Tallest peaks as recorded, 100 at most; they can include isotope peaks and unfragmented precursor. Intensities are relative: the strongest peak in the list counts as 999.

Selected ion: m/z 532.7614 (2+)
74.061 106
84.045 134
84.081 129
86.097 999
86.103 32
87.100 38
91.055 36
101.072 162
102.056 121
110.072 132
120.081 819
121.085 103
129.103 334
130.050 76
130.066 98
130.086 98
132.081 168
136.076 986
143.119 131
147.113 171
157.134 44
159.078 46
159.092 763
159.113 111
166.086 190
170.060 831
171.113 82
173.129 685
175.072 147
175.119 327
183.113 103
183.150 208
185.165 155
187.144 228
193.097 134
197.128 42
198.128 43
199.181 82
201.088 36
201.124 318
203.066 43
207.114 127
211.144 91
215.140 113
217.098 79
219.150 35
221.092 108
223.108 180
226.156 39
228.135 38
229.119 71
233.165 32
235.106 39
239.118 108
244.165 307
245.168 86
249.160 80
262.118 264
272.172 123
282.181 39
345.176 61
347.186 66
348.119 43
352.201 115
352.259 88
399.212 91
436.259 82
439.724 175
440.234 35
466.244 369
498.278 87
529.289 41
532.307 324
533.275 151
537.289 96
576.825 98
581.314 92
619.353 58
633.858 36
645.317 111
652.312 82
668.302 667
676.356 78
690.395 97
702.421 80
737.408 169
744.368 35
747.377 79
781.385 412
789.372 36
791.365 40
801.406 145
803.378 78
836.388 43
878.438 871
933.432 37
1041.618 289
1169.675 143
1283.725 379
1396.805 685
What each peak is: 84.045: Imm-Q-NH3 | 86.097: Imm-L/I | 87.100: Imm-L/I 13C | 101.072: Imm-Q | 136.076: Imm-Y | 159.092: Imm-W | 175.119: y1 | 439.724: y7²⁺ | 466.244: y3 | 668.302: y5 | 781.385: y6 | 878.438: y7
ID: WPLSDYQR
Conf.: 98%
Mods: none | Monoisotopic mass: 1063.5087 Da | Error: -0.4 ppm | Intensity explained: 33% | Backbone bonds with an ion: 5 of 7 | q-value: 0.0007 | Protein: Acetolactate synthase (SMACR_01814, A0A8S9A3I5) | Protein positions: 458-465 | Protein's organism: Sordaria macrospora | Observed mass: 1063.508 Da | Order not shown by the fragments: S4-D5, Y6-Q7

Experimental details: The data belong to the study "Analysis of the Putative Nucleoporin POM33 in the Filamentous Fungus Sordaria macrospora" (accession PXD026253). Sample organism: Sordaria macrospora. Digestion of the proteins employed trypsin. Data were collected on Q Exactive HF. These are deconvoluted peaks, so an ion of higher charge, the precursor included, can appear at its 1+ m/z.